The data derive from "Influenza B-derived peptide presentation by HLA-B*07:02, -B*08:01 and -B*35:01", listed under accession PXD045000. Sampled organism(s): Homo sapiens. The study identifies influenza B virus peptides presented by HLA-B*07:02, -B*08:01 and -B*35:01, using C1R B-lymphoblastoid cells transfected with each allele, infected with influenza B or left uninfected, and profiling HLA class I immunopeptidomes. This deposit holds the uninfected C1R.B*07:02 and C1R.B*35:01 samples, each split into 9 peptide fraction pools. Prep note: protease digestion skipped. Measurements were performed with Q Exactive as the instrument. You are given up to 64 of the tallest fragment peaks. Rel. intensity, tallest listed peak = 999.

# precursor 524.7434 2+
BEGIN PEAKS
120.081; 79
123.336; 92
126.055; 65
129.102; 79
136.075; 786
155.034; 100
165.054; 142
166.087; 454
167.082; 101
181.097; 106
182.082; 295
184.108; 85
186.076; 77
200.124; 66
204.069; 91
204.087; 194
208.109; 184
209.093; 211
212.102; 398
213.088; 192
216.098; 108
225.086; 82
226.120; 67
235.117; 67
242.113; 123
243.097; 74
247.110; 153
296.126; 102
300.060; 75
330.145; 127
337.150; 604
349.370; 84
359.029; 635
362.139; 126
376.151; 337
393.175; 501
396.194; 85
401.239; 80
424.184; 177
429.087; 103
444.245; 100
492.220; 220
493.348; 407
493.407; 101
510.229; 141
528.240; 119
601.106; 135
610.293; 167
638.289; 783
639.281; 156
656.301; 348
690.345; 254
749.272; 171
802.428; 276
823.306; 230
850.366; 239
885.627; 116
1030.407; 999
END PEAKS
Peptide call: QPQSSQPNY
Match probability: 99%
Other contenders: none close
Calculated monoisotopic mass: 1047.4621 Da; Share of listed intensity explained: 45%; From protein: Far upstream element-binding protein 3 (FUBP3, Q96I24); Position in protein: 508-516; Protein's organism: Homo sapiens
Peak identities: 136.075 (imm Y), 182.082 (y1), 184.108 (internal-PN-CO), 208.109 (b2-H2O), 209.093 (b2-NH3), 212.102 (internal-PN), 216.098 (internal-QS), 226.120 (b2), 296.126 (y2), 337.150 (b3-NH3), 376.151 (y3-NH3), 393.175 (y3), 424.184 (b4-NH3), 510.229 (b5-H2O), 528.240 (b5), 638.289 (b6-H2O), 639.281 (b6-NH3), 656.301 (b6), 850.366 (b8-NH3)